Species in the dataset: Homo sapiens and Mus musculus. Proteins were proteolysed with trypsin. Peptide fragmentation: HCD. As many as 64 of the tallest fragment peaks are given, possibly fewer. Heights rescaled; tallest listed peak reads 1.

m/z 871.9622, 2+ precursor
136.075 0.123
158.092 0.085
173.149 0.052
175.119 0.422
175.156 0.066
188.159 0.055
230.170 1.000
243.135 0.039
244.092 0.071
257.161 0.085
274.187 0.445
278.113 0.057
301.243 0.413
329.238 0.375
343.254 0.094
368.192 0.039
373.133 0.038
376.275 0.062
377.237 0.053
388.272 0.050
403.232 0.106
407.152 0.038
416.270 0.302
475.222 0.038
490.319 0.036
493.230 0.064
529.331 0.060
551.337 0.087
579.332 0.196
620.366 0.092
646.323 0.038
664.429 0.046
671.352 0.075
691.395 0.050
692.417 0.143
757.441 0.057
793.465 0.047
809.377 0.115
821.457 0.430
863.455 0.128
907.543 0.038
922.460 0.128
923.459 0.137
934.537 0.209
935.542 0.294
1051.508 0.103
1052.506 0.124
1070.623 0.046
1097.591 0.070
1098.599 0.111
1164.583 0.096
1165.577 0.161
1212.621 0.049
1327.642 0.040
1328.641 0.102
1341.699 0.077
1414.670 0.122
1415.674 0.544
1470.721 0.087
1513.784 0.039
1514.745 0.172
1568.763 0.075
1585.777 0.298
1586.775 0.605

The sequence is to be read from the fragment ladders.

With m/z 871.9622 and charge 2+, the precursor has a neutral mass of 1741.910 Da.

y series, reading in from the C-terminus, initial value water plus a proton (19.018):
y1 175.119: +156.101 = R
y2 274.187: +99.068 = V
y3 403.232: +129.045 = E
y5 646.323: +243.091 = a gap (could be D + Q, or E + N, or G + W, in either order)
y6 809.377: +163.054 = Y
y7 922.460: +113.083 = L/I
y8 1051.508: +129.048 = E
y9 1164.583: +113.075 = L/I
y10 1327.642: +163.059 = Y
y11 1414.670: +87.028 = S
From the last y ion up to MH+: 328.25 = V with the terminal +229.16

b ladder (N-terminus first), start = proton (1.007):
b1 329.238: +328.231 = V with the terminal +229.16
b2 416.270: +87.032 = S
b3 579.332: +163.062 = Y
b4 692.417: +113.085 = L/I
b5 821.457: +129.040 = E
b6 934.537: +113.080 = L/I
b7 1097.591: +163.054 = Y

Sequence with mass gaps: [TMT6plex]-VSYLELY(243.091 Da)EVR. Read L as L or I.

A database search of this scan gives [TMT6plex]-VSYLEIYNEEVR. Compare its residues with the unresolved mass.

243.091 Da is NE, whose residues add up to 243.086.
Its calculated mass is 1741.909 Da, and the precursor gives 1741.910.

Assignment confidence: almost certain
Fragment matches: 136.075: imm Y | 158.092: y1-NH3 | 175.119: y1 | 230.170: cleaved tag | 243.135: internal LE | 244.092: internal NE | 257.161: y2-NH3 | 274.187: y2 | 278.113: internal YN | 301.243: a1 | 329.238: b1 | 373.133: internal NEE | 388.272: a2 | 403.232: y3 | 407.152: internal YNE | 416.270: b2 | 493.230: internal SYLE | 551.337: a3 | 579.332: b3 | 646.323: y5 | 692.417: b4 | 793.465: a5 | 809.377: y6 | 821.457: b5 | 863.455: precursor-NH3++ | 922.460: y7 | 923.459: y7 isotope | 934.537: b6 | 1051.508: y8 | 1052.506: y8 isotope | 1097.591: b7 | 1164.583: y9 | 1327.642: y10 | 1414.670: y11